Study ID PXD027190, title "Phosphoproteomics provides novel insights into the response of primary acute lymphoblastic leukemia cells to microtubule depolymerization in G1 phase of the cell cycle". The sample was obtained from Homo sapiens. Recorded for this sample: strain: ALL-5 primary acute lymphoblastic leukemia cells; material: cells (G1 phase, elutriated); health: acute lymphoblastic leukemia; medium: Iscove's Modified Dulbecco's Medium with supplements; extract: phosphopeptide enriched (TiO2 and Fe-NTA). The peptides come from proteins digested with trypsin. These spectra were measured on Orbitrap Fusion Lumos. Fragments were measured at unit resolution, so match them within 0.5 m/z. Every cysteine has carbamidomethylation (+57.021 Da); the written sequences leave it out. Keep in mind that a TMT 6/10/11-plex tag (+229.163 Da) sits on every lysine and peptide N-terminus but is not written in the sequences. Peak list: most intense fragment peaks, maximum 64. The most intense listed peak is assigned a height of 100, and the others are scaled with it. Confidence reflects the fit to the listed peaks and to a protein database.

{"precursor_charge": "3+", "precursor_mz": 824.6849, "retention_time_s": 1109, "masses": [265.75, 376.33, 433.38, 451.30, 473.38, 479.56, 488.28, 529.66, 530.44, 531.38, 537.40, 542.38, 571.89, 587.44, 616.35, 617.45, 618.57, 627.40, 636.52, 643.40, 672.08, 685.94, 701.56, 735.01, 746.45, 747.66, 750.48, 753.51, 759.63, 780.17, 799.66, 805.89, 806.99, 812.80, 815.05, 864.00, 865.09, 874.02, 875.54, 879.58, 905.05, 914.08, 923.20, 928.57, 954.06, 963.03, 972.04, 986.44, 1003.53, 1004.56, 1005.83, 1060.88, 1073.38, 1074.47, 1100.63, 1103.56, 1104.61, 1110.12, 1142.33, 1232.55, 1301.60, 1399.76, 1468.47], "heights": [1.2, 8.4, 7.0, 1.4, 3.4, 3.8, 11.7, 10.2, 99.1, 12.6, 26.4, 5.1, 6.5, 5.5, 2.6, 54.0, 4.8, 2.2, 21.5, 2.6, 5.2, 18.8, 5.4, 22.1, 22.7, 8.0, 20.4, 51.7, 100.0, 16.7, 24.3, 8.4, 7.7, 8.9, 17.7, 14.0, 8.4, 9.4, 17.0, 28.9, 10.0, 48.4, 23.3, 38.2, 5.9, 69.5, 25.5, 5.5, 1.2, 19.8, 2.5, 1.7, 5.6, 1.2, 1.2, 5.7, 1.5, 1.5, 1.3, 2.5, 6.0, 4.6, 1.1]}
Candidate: SRS[+79.9663]TCGDS[+79.9663]EVEEESPGK
ID confidence: 45%
Runners-up: S[+79.9663]RSTCGDS[+79.9663]EVEEESPGK, probability 45%; SRST[+79.9663]CGDS[+79.9663]EVEEESPGK, probability 5%
The site of the modification is ambiguous.
Protein's organism: Homo sapiens | Precursor neutral mass: 2471.033 Da
Explained peaks, assuming the first: y1 (376.33); y2 (433.38); b2 (473.38); b7-H3PO4++ (488.28); y3 (530.44); y3 iso1 (531.38); b7++ (537.40); b3-H3PO4 (542.38); b8-H3PO4++ (571.89); y4 (617.45); y4 iso1 (618.57); b9-H3PO4++ (636.52); b4-H3PO4 (643.40); b10-H3PO4++ (685.94); b10++ (735.01); y5 (746.45); b11-H3PO4++ (750.48); b11++ (799.66); b12-H3PO4++ (815.05); b12++ (864.00); y6 (875.54); b13-H3PO4++ (879.58); b14-H3PO4++ (923.20); b13++ (928.57); b14-H2O++ (963.03); b14++ (972.04); y7 (1004.56); b7 (1073.38); b7 iso1 (1074.47); y8 (1103.56); y8 iso1 (1104.61); y9 (1232.55); y10-H3PO4 (1301.60); y10 (1399.76)